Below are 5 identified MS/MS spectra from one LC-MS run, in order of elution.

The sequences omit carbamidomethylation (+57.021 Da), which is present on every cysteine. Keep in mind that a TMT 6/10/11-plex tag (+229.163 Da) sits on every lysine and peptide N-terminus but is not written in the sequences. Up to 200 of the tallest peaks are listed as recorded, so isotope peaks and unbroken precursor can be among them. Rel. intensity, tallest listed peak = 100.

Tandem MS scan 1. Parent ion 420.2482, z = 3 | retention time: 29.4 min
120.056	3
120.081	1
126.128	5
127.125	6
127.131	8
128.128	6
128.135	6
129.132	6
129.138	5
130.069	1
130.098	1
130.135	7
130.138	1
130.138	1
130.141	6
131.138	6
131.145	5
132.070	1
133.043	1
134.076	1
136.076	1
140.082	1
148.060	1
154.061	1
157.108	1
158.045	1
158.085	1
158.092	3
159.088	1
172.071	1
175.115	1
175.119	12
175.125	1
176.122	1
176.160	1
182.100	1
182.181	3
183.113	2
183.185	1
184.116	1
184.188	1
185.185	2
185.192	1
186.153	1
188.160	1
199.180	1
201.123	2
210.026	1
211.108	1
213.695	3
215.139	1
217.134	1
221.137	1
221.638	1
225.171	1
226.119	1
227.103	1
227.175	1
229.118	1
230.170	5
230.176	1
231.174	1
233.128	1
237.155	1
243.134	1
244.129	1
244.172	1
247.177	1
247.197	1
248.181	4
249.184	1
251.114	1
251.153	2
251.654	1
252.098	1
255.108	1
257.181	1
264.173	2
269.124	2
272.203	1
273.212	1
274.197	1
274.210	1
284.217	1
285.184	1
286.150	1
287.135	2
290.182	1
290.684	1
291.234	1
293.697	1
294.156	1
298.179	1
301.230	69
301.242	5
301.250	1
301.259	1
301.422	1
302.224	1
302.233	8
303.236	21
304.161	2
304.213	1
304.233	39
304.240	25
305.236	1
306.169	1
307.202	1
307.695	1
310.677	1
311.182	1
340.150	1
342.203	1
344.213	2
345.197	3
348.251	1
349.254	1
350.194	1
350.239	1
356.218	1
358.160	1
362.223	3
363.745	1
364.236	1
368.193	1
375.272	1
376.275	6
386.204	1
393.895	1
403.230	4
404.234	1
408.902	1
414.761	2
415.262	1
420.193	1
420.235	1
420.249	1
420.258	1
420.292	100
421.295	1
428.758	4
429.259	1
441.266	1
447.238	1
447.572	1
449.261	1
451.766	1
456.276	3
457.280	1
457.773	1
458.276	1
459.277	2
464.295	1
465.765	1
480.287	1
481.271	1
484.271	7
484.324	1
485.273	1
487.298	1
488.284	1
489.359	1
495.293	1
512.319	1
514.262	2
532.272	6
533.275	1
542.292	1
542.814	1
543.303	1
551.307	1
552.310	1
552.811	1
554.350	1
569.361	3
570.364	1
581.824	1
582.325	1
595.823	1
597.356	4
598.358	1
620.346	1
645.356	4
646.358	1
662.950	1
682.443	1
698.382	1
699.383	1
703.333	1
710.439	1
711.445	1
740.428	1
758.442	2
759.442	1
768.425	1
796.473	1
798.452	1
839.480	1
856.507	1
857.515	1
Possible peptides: {"DRLIEVER": "99%"}
Modified residues: only the fixed ones; Calculated monoisotopic mass: 1257.7244 Da
Peak labels: 126.128 = reporter ion, 127.125 = reporter ion, 127.131 = reporter ion, 128.128 = reporter ion, 128.135 = reporter ion, 129.132 = reporter ion, 129.138 = reporter ion, 130.135 = reporter ion, 130.138 = reporter ion, 130.138 = reporter ion, 130.141 = reporter ion, 131.138 = reporter ion, 131.145 = reporter ion, 157.108 = y1-H2O, 158.092 = y1-NH3, 175.119 = y1, 176.122 = y1 M+1, 230.170 = cleaved tag, 231.174 = cleaved tag M+1, 251.153 = b2^2, 251.654 = b2^2 M+1, 286.150 = y2-H2O, 287.135 = y2-NH3, 304.161 = y2, 307.695 = b3^2, 340.150 = internal-EVE-H2O, 342.203 = internal-IEV, 345.197 = b1, 356.218 = internal-LIE, 358.160 = internal-EVE, 364.236 = b4^2, 386.204 = y3-NH3, 403.230 = y3, 404.234 = y3 M+1, 420.249 = precursor^3, 428.758 = b5^2, 429.259 = b5^2 M+1, 449.261 = y7-NH3^2, 457.773 = y7^2, 458.276 = y7^2 M+1, 484.271 = b2-NH3, 485.273 = b2-NH3 M+1, 512.319 = internal-RLIE, 514.262 = y4-H2O, 532.272 = y4, 533.275 = y4 M+1, 542.814 = b7^2, 597.356 = b3-NH3, 598.358 = b3-NH3 M+1, 645.356 = y5, 646.358 = y5 M+1, 710.439 = b4-NH3, 711.445 = b4-NH3 M+1, 740.428 = y6-H2O, 758.442 = y6, 759.442 = y6 M+1, 839.480 = b5-NH3, 856.507 = b5, 857.515 = b5 M+1

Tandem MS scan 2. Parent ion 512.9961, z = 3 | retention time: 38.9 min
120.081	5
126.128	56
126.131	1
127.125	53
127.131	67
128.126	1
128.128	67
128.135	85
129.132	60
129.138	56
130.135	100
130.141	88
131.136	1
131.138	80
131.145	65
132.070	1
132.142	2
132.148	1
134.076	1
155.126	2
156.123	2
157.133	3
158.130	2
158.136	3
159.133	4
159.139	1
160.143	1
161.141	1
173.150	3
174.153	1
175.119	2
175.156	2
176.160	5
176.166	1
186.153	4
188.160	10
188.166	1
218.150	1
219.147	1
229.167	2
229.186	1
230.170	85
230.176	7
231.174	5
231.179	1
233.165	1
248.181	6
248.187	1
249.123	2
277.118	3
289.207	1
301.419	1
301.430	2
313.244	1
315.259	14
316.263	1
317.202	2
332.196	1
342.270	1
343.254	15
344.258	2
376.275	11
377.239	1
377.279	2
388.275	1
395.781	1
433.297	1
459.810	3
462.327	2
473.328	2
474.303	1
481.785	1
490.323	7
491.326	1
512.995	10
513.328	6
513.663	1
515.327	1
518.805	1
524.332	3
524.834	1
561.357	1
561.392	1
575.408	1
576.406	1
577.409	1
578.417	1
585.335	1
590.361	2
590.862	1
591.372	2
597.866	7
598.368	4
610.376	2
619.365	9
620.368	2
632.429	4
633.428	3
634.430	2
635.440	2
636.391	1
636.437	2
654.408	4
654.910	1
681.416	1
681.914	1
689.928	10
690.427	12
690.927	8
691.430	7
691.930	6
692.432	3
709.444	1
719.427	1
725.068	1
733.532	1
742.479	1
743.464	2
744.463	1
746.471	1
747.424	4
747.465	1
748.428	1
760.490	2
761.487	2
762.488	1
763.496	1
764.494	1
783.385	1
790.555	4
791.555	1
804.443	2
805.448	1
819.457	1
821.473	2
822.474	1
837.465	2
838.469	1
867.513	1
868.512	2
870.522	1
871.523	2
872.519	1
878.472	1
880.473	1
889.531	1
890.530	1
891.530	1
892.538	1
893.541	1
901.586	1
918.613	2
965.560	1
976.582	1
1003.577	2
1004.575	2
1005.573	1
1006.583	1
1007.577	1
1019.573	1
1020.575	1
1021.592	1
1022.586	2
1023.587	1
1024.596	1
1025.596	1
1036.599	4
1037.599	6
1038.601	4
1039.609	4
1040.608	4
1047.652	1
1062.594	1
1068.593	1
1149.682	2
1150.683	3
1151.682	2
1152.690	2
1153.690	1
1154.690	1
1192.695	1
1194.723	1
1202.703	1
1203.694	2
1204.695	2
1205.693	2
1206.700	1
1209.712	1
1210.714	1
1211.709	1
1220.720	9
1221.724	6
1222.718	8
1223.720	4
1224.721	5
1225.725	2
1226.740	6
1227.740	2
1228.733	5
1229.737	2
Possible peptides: {"IFEQGKK": "99%"}
Modified residues: only the fixed ones; Calculated monoisotopic mass: 1535.9644 Da
Peak labels: 120.081 = immonium F, 126.128 = reporter ion, 126.131 = reporter ion, 127.125 = reporter ion, 127.131 = reporter ion, 128.126 = reporter ion, 128.128 = reporter ion, 128.135 = reporter ion, 129.132 = reporter ion, 129.138 = reporter ion, 130.135 = reporter ion, 130.141 = reporter ion, 131.136 = reporter ion, 131.138 = reporter ion, 131.145 = reporter ion, 132.142 = reporter ion M+1, 132.148 = reporter ion M+1, 230.170 = cleaved tag, 231.174 = cleaved tag M+1, 315.259 = a1, 316.263 = a1 M+1, 343.254 = b1, 344.258 = b1 M+1, 376.275 = y1, 377.279 = y1 M+1, 395.781 = y3^2, 459.810 = y4^2, 462.327 = a2, 490.323 = b2, 491.326 = b2 M+1, 512.995 = precursor^3, 513.328 = precursor^3 M+1, 513.663 = precursor^3 M+2, 515.327 = y5-H2O^2, 524.332 = y5^2, 524.834 = y5^2 M+1, 591.372 = a3, 597.866 = y6^2, 598.368 = y6^2 M+1, 619.365 = b3, 620.368 = b3 M+1, 719.427 = a4, 733.532 = y2, 747.424 = b4, 748.428 = b4 M+1, 790.555 = y3, 791.555 = y3 M+1, 804.443 = b5, 805.448 = b5 M+1, 901.586 = y4-NH3, 918.613 = y4, 1047.652 = y5, 1194.723 = y6

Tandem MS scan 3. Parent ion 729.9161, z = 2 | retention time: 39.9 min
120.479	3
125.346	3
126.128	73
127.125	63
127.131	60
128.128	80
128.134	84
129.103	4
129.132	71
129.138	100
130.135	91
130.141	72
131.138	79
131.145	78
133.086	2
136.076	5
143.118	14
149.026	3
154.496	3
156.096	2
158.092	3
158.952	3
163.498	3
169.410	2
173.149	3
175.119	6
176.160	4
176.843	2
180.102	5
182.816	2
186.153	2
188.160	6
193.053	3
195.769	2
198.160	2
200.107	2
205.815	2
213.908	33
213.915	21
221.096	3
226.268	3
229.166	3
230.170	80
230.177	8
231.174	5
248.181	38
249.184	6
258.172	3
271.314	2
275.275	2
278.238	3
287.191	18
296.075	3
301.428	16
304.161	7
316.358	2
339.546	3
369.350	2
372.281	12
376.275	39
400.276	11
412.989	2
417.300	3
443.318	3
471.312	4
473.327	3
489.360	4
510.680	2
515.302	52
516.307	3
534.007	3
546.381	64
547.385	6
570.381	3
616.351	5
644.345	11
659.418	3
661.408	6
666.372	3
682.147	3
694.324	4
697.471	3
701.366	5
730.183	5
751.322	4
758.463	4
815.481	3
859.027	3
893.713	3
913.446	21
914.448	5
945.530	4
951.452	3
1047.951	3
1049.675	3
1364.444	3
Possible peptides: {"GIDEGPDGLK": "99%"}
Modified residues: only the fixed ones; Calculated monoisotopic mass: 1457.8132 Da
Peak labels: 126.128 = reporter ion, 127.125 = reporter ion, 127.131 = reporter ion, 128.128 = reporter ion, 128.134 = reporter ion, 129.132 = reporter ion, 129.138 = reporter ion, 130.135 = reporter ion, 130.141 = reporter ion, 131.138 = reporter ion, 131.145 = reporter ion, 230.170 = cleaved tag, 231.174 = cleaved tag M+1, 287.191 = b1, 372.281 = a2, 376.275 = y1, 400.276 = b2, 489.360 = y2, 515.302 = b3, 516.307 = b3 M+1, 546.381 = y3, 547.385 = y3 M+1, 616.351 = a4, 644.345 = b4, 661.408 = y4, 701.366 = b5, 758.463 = y5, 815.481 = y6, 913.446 = b7, 914.448 = b7 M+1

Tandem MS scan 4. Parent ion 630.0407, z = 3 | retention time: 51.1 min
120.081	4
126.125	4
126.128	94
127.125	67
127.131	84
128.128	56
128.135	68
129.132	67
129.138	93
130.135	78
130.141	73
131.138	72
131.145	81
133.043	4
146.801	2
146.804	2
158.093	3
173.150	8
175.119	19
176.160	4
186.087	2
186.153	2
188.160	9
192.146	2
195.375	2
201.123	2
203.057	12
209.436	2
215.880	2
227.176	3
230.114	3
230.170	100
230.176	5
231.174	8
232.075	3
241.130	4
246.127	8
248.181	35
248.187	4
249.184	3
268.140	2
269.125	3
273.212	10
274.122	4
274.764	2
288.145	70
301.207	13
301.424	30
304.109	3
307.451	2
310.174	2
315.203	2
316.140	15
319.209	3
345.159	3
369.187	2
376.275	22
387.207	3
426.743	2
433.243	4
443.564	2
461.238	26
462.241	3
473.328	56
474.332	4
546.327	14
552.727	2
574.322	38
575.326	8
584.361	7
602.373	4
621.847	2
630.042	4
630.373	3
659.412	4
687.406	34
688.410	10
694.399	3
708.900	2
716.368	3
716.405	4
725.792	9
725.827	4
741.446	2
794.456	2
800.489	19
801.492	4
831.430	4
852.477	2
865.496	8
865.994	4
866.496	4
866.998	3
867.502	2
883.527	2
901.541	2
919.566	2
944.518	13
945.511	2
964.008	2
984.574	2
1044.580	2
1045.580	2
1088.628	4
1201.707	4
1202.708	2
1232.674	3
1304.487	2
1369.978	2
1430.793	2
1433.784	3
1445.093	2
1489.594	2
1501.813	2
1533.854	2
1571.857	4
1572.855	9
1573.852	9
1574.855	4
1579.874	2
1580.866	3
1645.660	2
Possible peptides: {"ACLILTTQREPK": "99%"}
Modified residues: only the fixed ones; Calculated monoisotopic mass: 1887.1017 Da
Peak labels: 126.125 = reporter ion, 126.128 = reporter ion, 127.125 = reporter ion, 127.131 = reporter ion, 128.128 = reporter ion, 128.135 = reporter ion, 129.132 = reporter ion, 129.138 = reporter ion, 130.135 = reporter ion, 130.141 = reporter ion, 131.138 = reporter ion, 131.145 = reporter ion, 133.043 = immonium C(cam), 230.170 = cleaved tag, 231.174 = cleaved tag M+1, 273.212 = a1, 301.207 = b1, 376.275 = y1, 387.207 = internal-CLI, 433.243 = a2, 461.238 = b2, 462.241 = b2 M+1, 473.328 = y2, 474.332 = y2 M+1, 546.327 = a3, 574.322 = b3, 575.326 = b3 M+1, 584.361 = y3-H2O, 602.373 = y3, 630.042 = precursor^3, 630.373 = precursor^3 M+1, 659.412 = a4, 687.406 = b4, 688.410 = b4 M+1, 741.446 = y4-NH3, 794.456 = y11^2, 800.489 = b5, 801.492 = b5 M+1, 883.527 = b6-H2O, 901.541 = b6, 984.574 = b7-H2O, 1088.628 = y7, 1201.707 = y8, 1202.708 = y8 M+1

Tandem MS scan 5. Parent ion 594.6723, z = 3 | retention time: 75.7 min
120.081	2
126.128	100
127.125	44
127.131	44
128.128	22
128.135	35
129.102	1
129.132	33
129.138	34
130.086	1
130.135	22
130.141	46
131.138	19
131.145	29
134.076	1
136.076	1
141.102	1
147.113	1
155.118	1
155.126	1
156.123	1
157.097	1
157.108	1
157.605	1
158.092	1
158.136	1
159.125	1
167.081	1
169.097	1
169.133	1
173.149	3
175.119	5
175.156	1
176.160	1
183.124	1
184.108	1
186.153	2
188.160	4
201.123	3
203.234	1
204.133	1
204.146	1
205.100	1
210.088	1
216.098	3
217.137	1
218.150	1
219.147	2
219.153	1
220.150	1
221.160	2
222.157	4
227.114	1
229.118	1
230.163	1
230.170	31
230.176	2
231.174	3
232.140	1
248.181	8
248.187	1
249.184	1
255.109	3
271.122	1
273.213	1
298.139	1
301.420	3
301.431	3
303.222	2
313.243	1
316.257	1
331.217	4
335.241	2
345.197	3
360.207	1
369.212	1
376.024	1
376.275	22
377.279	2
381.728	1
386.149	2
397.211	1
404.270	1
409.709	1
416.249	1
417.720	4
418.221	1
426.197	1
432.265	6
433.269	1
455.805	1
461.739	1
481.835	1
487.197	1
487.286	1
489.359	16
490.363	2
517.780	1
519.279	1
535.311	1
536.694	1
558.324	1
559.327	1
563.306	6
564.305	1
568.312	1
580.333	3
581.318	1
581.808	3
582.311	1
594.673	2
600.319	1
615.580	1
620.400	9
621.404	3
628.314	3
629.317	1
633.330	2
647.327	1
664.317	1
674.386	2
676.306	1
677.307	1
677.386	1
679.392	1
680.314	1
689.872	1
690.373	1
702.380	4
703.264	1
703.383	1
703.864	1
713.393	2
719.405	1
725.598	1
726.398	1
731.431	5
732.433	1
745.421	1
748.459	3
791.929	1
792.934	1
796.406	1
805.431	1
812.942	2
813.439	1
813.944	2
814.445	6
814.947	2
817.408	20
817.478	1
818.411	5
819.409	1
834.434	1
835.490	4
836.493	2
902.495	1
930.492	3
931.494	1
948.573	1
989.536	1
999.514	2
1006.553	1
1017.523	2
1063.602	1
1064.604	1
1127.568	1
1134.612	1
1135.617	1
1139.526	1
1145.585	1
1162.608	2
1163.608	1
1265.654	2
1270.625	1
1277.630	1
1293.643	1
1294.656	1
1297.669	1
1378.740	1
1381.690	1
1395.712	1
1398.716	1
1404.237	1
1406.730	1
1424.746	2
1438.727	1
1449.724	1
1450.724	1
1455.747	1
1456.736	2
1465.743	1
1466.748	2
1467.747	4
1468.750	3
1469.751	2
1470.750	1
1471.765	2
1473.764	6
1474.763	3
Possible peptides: {"TTMRDLSQMLK": "99%"}
Modified residues: only the fixed ones; Calculated monoisotopic mass: 1780.9945 Da
Peak labels: 126.128 = reporter ion, 127.125 = reporter ion, 127.131 = reporter ion, 128.128 = reporter ion, 128.135 = reporter ion, 129.132 = reporter ion, 129.138 = reporter ion, 130.135 = reporter ion, 130.141 = reporter ion, 131.138 = reporter ion, 131.145 = reporter ion, 201.123 = internal-LS, 216.098 = internal-SQ, 229.118 = internal-DL, 230.170 = cleaved tag, 231.174 = cleaved tag M+1, 303.222 = a1, 331.217 = b1, 360.207 = b4^2, 376.275 = y1, 377.279 = y1 M+1, 404.270 = a2, 417.720 = b5^2, 418.221 = b5^2 M+1, 432.265 = b2, 433.269 = b2 M+1, 489.359 = y2, 490.363 = y2 M+1, 517.780 = b7^2, 535.311 = a3, 563.306 = b3, 564.305 = b3 M+1, 581.808 = b8^2, 582.311 = b8^2 M+1, 594.673 = precursor^3, 620.400 = y3, 621.404 = y3 M+1, 647.327 = b9^2, 702.380 = b4-NH3, 703.383 = b4-NH3 M+1, 703.864 = b10^2, 719.405 = b4, 726.398 = y10^2, 731.431 = y4-NH3, 732.433 = y4-NH3 M+1, 748.459 = y4, 817.408 = b5-NH3, 817.478 = y5-H2O, 818.411 = b5-NH3 M+1, 819.409 = b5-NH3 M+2, 834.434 = b5, 835.490 = y5, 836.493 = y5 M+1, 930.492 = b6-NH3, 931.494 = b6-NH3 M+1, 948.573 = y6, 1017.523 = b7-NH3, 1063.602 = y7, 1134.612 = a8, 1145.585 = b8-NH3, 1162.608 = b8, 1163.608 = b8 M+1, 1265.654 = a9, 1293.643 = b9, 1294.656 = b9 M+1, 1378.740 = a10, 1406.730 = b10

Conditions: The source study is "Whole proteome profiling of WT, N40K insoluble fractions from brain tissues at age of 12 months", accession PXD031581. organism=Mus musculus. Sample conditions: run type: fraction series; material: hippocampus; time: 12 months of age; extract: RIPA-insoluble fraction (8 M urea, 2% SDS); tmt mix: wild type and N40K transgenic; fraction: 28. Protease for the digest: trypsin. Fragmentation was carried out by HCD, with Q Exactive HF as the instrument.